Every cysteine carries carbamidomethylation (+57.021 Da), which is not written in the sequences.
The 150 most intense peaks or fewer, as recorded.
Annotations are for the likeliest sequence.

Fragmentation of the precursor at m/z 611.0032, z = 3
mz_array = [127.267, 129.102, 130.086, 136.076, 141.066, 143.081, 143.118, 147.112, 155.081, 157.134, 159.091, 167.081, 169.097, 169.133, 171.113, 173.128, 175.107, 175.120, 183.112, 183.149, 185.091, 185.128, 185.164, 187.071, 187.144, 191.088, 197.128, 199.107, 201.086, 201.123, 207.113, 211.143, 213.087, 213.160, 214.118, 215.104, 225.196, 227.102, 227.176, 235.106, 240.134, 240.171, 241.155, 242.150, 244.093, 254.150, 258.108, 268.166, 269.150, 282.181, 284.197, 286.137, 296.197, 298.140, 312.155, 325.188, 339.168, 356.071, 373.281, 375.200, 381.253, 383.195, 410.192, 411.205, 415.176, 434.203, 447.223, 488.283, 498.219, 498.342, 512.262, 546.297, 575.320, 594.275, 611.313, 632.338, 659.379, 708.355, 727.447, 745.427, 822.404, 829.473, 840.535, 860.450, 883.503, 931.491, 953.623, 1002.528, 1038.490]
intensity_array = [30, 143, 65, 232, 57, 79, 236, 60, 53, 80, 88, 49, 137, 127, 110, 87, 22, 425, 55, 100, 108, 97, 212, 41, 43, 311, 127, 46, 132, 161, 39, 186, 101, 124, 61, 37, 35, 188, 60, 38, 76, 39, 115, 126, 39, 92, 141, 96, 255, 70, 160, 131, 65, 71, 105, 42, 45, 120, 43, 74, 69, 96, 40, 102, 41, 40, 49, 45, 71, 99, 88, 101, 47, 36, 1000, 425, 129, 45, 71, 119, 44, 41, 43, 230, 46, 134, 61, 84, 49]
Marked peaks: 175.120 y1, 375.200 y3, 488.283 y4, 575.320 y5, 632.338 y6, 745.427 y7, 860.450 y8, 931.491 y9, 1002.528 y10, 213.160 b2, 659.379 b6, 829.473 b8, 185.164 a2, 214.118 int AAA, 242.150 int AVA, 258.108 int AAD, 284.197 int LAV, 447.223 int DFLA
Leading candidate: VLDFLAVAAADLGSIAER
Assignment confidence: secure
Modifications: none
Molecular formula: C82H135N21O26
Calculated monoisotopic mass: 1829.9887 Da
Precursor error: -0.5 ppm
Explained intensity: 27%
Bond coverage: 11 of 17
Source protein: Histidine ammonia-lyase (hutH, A0ABY3YZB4)
Position in protein: 340-357
Specificity: one end was not made by the enzyme

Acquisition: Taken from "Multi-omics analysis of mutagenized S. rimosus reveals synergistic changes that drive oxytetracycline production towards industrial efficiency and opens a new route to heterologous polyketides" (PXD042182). The specimen is from Streptomyces rimosus subsp. rimosus. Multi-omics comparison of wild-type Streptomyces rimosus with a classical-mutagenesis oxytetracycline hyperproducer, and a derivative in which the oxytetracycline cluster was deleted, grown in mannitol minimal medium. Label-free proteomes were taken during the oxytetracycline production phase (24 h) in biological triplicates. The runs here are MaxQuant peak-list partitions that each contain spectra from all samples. The digestion used trypsin. Acquired on Q Exactive HF. Note that fragments of known charge are reported as if singly charged.